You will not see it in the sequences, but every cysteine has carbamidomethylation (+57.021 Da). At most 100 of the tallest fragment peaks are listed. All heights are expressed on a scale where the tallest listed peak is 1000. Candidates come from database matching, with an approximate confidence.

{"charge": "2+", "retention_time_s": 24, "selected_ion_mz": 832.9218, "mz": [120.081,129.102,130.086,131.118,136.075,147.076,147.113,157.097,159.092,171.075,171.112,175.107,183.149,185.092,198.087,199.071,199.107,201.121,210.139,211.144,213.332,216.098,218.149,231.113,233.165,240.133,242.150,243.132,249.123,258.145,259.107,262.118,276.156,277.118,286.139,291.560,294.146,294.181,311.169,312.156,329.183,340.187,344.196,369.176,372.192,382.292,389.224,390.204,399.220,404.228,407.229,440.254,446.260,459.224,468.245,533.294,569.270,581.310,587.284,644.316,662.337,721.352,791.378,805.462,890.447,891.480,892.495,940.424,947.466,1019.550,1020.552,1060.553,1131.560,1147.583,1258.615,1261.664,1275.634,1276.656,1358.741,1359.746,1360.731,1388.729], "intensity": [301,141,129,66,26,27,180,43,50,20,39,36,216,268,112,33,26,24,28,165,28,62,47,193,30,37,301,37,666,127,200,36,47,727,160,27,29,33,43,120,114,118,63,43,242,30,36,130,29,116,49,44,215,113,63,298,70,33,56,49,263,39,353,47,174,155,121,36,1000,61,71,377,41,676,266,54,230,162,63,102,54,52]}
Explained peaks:
  120.081 imm F
  129.102 y1-H2O
  130.086 y1-NH3
  147.113 y1
  157.097 internal-GV
  171.112 internal-LG
  198.087 internal-QS-H2O
  216.098 internal-QS
  242.150 internal-LQ
  243.132 internal-LE
  249.123 a2
  258.145 y2-H2O
  259.107 b2-H2O
  276.156 y2
  277.118 b2
  286.139 internal-GVE
  311.169 internal-LQS-H2O
  329.183 internal-LQS
  372.192 b3-H2O
  390.204 b3
  446.260 y4
  533.294 y5
  587.284 b5-H2O
  662.337 y6
  791.378 y7
  890.447 y8
  947.466 y9
  1060.553 y10
  1147.583 y11
  1275.634 y12
  1388.729 y13
Shortlist:
1) EFLQSLGVEESGLEK [99%]
Modifications: none
Elemental formula: C73H117N17O27
Matched intensity: 67%
Bonds covered: 12 of 14

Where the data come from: The enzyme used for digestion was trypsin.